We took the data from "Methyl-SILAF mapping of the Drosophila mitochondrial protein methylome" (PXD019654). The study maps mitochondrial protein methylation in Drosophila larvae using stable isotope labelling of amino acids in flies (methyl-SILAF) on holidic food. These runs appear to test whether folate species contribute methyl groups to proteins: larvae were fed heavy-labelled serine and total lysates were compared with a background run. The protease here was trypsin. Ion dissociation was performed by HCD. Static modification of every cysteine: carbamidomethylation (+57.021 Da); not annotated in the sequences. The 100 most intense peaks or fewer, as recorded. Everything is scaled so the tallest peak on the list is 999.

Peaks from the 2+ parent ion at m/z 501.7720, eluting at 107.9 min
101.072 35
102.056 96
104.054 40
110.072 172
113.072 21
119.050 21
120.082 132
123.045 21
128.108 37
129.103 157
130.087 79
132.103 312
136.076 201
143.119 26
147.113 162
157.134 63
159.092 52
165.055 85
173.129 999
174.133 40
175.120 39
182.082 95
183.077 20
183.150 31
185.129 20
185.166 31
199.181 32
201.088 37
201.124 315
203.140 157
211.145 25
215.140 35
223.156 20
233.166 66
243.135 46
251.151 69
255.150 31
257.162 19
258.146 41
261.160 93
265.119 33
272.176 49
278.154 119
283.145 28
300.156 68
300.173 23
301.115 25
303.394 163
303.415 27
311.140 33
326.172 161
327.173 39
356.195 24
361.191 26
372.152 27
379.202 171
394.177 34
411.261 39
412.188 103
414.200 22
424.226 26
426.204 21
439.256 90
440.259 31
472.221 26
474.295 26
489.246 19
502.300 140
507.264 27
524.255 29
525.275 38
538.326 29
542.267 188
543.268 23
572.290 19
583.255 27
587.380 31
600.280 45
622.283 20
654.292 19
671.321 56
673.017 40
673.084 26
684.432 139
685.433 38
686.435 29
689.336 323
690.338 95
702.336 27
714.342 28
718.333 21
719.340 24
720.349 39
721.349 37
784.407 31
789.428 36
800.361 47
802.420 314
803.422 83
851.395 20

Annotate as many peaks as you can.
m/z 147.113: y1
m/z 278.154: y2
m/z 379.202: y3
m/z 542.267: y4
m/z 689.336: y5
m/z 802.420: y6
m/z 201.124: b2
m/z 129.103: y1-18
m/z 130.087: y1-17
m/z 361.191: y3-18
m/z 524.255: y4-18
m/z 671.321: y5-18
m/z 784.407: y6-18
m/z 173.129: a2
m/z 233.166: internal IF-28
m/z 261.160: internal IF
m/z 265.119: internal YT
m/z 283.145: internal FY-28
m/z 311.140: internal FY
m/z 394.177: internal FYT-18
m/z 412.188: internal FYT
m/z 424.226: internal IFY
m/z 525.275: internal IFYT
m/z 104.054: M immonium
m/z 120.082: F immonium
m/z 136.076: Y immonium
m/z 174.133: a2+i
m/z 543.268: y4+i
m/z 690.338: y5+i
m/z 803.422: y6+i

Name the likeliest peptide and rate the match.
SLIFYTMK, 99%

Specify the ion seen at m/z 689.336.
m/z 689.336 corresponds to y5, i.e. the last 5 residues (FYTMK), charge 1+.